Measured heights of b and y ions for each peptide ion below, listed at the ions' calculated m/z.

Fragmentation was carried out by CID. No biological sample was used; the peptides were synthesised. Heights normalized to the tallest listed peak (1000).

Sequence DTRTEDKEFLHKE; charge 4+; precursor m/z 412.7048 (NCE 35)
148.060 : 94 (y1), 176.104 : 1 (y4+++), 187.095 : 3 (b3++), 207.111 : 8 (y3++), 217.082 : 5 (b2), 225.127 : 3 (y5+++), 263.653 : 3 (y4++), 268.141 : 1 (y6+++), 276.155 : 18 (y2), 302.140 : 5 (b5++),
310.840 : 28 (y7+++), 325.817 : 2 (b8+++), 337.187 : 15 (y5++), 349.182 : 225 (y8+++), 359.654 : 12 (b6++), 373.183 : 51 (b3), 374.840 : 44 (b9+++), 413.214 : 1 (y3), 423.701 : 7 (b7++), 425.879 : 8 (y10+++),
465.756 : 73 (y7++), 474.231 : 14 (b4), 477.912 : 68 (y11+++), 488.223 : 38 (b8++), 500.920 : 1000 (b12+++), 511.595 : 101 (y12+++), 523.269 : 20 (y8++), 526.298 : 12 (y4), 561.757 : 35 (b9++), 603.273 : 50 (b5),
618.299 : 3 (b10++), 638.314 : 6 (y10++), 673.367 : 6 (y5), 686.828 : 7 (b11++), 716.365 : 1 (y11++), 718.300 : 9 (b6), 802.409 : 2 (y6), 846.395 : 2 (b7), 975.438 : 1 (b8), 1045.531 : 1 (y8)

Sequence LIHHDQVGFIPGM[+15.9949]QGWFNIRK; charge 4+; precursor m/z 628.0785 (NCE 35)
227.175 : 27 (b2), 248.798 : 5 (b6+++), 251.150 : 6 (b4++), 288.501 : 3 (y6+++), 303.214 : 4 (y2), 307.508 : 1 (y7+++), 339.208 : 4 (y5++), 349.851 : 5 (b9+++), 350.194 : 5 (y8+++), 364.234 : 11 (b3),
372.693 : 59 (b6++), 387.545 : 11 (b10+++), 399.206 : 18 (y9+++), 416.298 : 17 (y3), 418.213 : 6 (y10+++), 419.896 : 5 (b11+++), 422.227 : 82 (b7++), 432.248 : 6 (y6++), 438.903 : 10 (b12+++), 450.564 : 189 (y11+++),
450.738 : 189 (b8++), 460.759 : 3 (y7++), 488.259 : 42 (y12+++), 501.293 : 15 (b4), 524.272 : 196 (b9++), 524.788 : 171 (y8++), 530.341 : 20 (y4), 530.601 : 20 (b14+++), 537.282 : 15 (y13+++), 549.608 : 34 (b15+++),
556.289 : 32 (y14+++), 580.814 : 421 (b10++), 589.312 : 19 (y15+++), 598.306 : 18 (y9++), 616.320 : 79 (b5), 660.658 : 7 (b17+++), 670.340 : 24 (y17+++), 675.343 : 1000 (y11++), 677.409 : 26 (y5), 698.672 : 5 (b18+++),
716.027 : 15 (y18+++), 731.369 : 52 (b13++), 731.885 : 52 (y12++), 736.367 : 11 (b19+++), 744.379 : 47 (b6), 761.713 : 184 (y19+++), 788.400 : 5 (b20+++), 795.398 : 15 (b14++), 799.408 : 19 (y20+++), 805.419 : 65 (y13++),
823.909 : 21 (b15++), 833.930 : 317 (y14++), 843.447 : 34 (b7), 863.489 : 4 (y6), 883.464 : 43 (y15++), 900.469 : 20 (b8), 916.949 : 1 (b16++), 920.510 : 6 (y7), 947.493 : 12 (y16++), 990.483 : 2 (b17++),
1005.007 : 12 (y17++), 1047.504 : 71 (b18++), 1047.537 : 71 (b9), 1048.569 : 34 (y8), 1073.536 : 5 (y18++), 1104.046 : 1 (b19++), 1142.066 : 2 (y19++), 1160.621 : 36 (b10), 1314.695 : 1 (b12), 1349.678 : 1 (y11)

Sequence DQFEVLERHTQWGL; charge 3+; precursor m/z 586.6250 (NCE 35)
189.123 : 24 (y2), 244.093 : 159 (b2), 371.188 : 5 (y6++), 375.203 : 49 (y3), 391.161 : 24 (b3), 449.238 : 12 (y7++), 503.261 : 36 (y4), 509.254 : 16 (b8++), 513.759 : 24 (y8++), 520.204 : 40 (b4),
570.301 : 88 (y9++), 577.783 : 181 (b9++), 604.309 : 7 (y5), 619.836 : 56 (y10++), 628.307 : 19 (b10++), 684.357 : 170 (y11++), 692.336 : 131 (b11++), 732.356 : 21 (b6), 741.368 : 32 (y6), 757.891 : 1000 (y12++),
785.376 : 274 (b12++), 813.887 : 728 (b13++), 821.920 : 8 (y13++), 861.399 : 4 (b7), 897.469 : 9 (y7), 1017.500 : 2 (b8), 1026.512 : 3 (y8), 1139.596 : 1 (y9), 1154.559 : 1 (b9), 1255.607 : 1 (b10)

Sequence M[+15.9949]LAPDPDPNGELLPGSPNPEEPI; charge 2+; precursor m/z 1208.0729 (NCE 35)
358.197 : 2 (y3), 544.244 : 4 (b5), 584.293 : 24 (y5), 641.296 : 1 (b6), 698.336 : 2 (y6), 756.323 : 9 (b7), 795.388 : 61 (y7), 882.420 : 14 (y8), 939.442 : 7 (y9), 967.419 : 6 (b9),
1024.440 : 2 (b10), 1036.495 : 1000 (y10), 1149.579 : 74 (y11), 1153.483 : 22 (b11), 1262.663 : 16 (y12), 1266.567 : 78 (b12), 1379.651 : 974 (b13), 1448.727 : 8 (y14), 1476.704 : 7 (b14), 1533.725 : 15 (b15),
1620.757 : 85 (b16), 1659.822 : 14 (y16), 1717.810 : 2 (b17), 1831.853 : 31 (b18), 1871.902 : 6 (y18), 1986.929 : 1 (y19)

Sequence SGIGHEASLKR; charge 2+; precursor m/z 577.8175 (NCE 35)
175.119 : 179 (y1), 258.145 : 39 (b3), 291.138 : 3 (b6++), 303.214 : 69 (y2), 315.166 : 25 (b4), 326.656 : 1 (b7++), 352.208 : 6 (y6++), 416.298 : 90 (y3), 420.738 : 561 (y7++), 449.249 : 1000 (y8++),
452.225 : 259 (b5), 490.762 : 6 (b10++), 503.330 : 279 (y4), 505.791 : 460 (y9++), 534.301 : 129 (y10++), 574.367 : 58 (y5), 581.268 : 22 (b6), 652.305 : 175 (b7), 703.410 : 957 (y6), 739.337 : 61 (b8),
840.469 : 306 (y7), 852.421 : 173 (b9), 897.490 : 456 (y8), 980.516 : 250 (b10), 1010.574 : 10 (y9), 1067.596 : 1 (y10)